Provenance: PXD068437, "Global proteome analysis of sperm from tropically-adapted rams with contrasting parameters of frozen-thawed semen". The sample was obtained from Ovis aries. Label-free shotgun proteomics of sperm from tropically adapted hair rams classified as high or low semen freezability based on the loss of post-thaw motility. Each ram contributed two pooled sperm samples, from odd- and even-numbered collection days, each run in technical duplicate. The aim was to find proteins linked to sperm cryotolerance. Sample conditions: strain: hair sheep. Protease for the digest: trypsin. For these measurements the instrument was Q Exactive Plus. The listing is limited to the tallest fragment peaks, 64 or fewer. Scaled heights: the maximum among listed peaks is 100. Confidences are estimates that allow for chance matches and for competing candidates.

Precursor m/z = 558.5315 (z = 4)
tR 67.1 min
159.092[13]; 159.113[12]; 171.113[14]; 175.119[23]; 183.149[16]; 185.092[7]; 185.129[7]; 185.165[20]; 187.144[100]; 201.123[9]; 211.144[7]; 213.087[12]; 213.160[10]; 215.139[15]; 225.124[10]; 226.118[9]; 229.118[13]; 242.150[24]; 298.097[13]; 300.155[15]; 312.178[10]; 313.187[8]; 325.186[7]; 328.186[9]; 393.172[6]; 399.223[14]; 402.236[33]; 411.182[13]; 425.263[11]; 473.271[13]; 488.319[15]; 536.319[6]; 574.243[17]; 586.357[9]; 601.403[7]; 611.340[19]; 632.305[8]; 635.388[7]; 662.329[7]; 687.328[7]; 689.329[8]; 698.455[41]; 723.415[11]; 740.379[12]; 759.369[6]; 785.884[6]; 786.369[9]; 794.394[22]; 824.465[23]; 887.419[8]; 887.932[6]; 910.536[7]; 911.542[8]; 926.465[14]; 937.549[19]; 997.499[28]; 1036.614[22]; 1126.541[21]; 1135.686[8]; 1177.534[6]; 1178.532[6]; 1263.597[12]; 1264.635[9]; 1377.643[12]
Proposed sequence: TLGSVGEPINHEAWEWLHR
Confidence: firm
Mods: none
Elemental formula: C101H147N29O29
Calculated mass: 2230.0919 Da
Intensity explained: 40%
Bond coverage: 13 of 18
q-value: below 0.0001
Neutral mass: 2230.097 Da
Order taken from the database: T1-L2, G3-V5, G6-E7, P8-I9
Fragment ions:
159.092: imm(W)
175.119: y1
187.144: a2
215.139: b2
312.178: y2
325.186: internal-PIN
425.263: y3
611.340: y4
632.305: y9++
662.329: internal-PINHEA
689.329: y10++
740.379: y5
785.884: y12-NH3++
794.394: y12++
887.419: y14++
926.465: y6
997.499: y7
1126.541: y8
1263.597: y9
1377.643: y10
Apparently also in the isolation window: LQAVEVVITHLAPGTK/3 at m/z 559.33, with b2 242.150, b3 313.187, y4 402.236, y5 473.271, y6 586.357, y7 723.415, y8 824.465, y9 937.549, y10 1036.614, y11 1135.686